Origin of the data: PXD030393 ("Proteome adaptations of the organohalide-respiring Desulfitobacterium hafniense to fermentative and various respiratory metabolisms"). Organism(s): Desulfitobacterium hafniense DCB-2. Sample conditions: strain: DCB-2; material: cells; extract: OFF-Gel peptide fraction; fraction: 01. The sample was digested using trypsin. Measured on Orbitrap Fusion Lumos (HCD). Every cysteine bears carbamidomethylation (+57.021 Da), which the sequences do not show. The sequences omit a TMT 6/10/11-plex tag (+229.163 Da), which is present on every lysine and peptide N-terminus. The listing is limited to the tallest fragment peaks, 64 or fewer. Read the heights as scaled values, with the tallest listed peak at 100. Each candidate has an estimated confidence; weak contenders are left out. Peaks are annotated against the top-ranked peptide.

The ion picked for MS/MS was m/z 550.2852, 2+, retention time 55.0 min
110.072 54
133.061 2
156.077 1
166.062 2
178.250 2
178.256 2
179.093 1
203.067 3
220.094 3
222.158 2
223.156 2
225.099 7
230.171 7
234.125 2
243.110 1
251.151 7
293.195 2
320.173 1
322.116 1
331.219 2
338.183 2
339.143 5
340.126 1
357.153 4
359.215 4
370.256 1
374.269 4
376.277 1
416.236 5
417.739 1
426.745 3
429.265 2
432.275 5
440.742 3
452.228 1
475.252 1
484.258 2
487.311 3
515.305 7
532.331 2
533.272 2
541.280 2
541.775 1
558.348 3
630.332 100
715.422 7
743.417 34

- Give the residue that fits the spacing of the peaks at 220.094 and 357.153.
  The distance between the peaks is 137.059, which fits the residue mass of histidine (H), 137.059.

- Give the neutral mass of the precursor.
  The m/z less the proton mass (1.00728), all multiplied by 2, is 1098.556 Da.

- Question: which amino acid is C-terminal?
  Asparagine (N).

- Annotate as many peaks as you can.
  y1 +N 133.061, y2 +S 220.094, y3 +H 357.153, b1 +E 359.215, b2 +G 416.236, b3 +V 515.305, b4 +D 630.332, b5 +L 743.417, b6++ +H 440.742, b7++ +S 484.258, y2-NH3 203.067, y3-H2O 339.143, y3-NH3 340.126, y4-H2O 452.228, b7-H2O++ 475.252, a1 331.219, a3 487.311, a5 715.422, parent-H2O++ 541.280, parent-NH3++ 541.775, LH-CO internal 223.156, HS internal 225.099, LH internal 251.151, LHS-H2O internal 320.173, LHS internal 338.183, Imm-H 110.072, cleaved tag 230.171

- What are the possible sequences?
  EGVDLHSN, confident

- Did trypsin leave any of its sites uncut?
  No missed cleavages.

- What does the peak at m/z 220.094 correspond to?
  You are looking at y2 at m/z 220.094, which corresponds to the last 2 residues (SN), charge 1+.